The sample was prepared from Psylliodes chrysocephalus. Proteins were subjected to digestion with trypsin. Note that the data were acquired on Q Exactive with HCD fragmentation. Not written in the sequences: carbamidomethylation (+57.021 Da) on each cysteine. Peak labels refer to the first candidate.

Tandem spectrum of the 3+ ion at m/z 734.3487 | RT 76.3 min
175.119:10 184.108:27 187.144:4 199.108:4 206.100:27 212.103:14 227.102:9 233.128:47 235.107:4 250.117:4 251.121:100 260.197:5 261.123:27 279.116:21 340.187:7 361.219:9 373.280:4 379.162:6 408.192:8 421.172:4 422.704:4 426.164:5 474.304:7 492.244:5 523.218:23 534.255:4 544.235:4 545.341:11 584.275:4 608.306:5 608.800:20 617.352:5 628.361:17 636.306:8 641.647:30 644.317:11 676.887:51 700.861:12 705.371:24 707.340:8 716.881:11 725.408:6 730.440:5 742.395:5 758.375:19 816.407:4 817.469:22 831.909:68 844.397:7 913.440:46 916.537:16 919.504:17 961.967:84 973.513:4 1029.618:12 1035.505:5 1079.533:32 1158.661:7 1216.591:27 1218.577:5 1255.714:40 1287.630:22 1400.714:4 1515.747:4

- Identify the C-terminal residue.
  Arginine, symbol R.

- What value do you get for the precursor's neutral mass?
  First m/z − 1.00728, then × 3: 2200.024 Da.

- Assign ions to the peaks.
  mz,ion
175.119,y(1)
361.219,y(3)
474.304,y(4)
545.341,y(5)
705.371,y(6)
919.504,y(8)
1079.533,y(9)
1216.591,y(10)
608.800,y(10)²⁺
1287.630,y(11)
644.317,y(11)²⁺
1400.714,y(12)
700.861,y(12)²⁺
1515.747,y(13)
758.375,y(13)²⁺
831.909,y(14)²⁺
913.440,y(15)²⁺
961.967,y(16)²⁺
641.647,y(16)³⁺
1035.505,y(17)²⁺
279.116,b(2)
251.121,a(2)
233.128,int PY-CO
261.123,int PY
408.192,int FPY
426.164,int YFD
523.218,int PYFD
636.306,int PYFDI
707.340,int PYFDIA

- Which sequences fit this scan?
  MFPYFDIAHCTLCALSVR
P(correct): 99%
Not ruled out: none in contention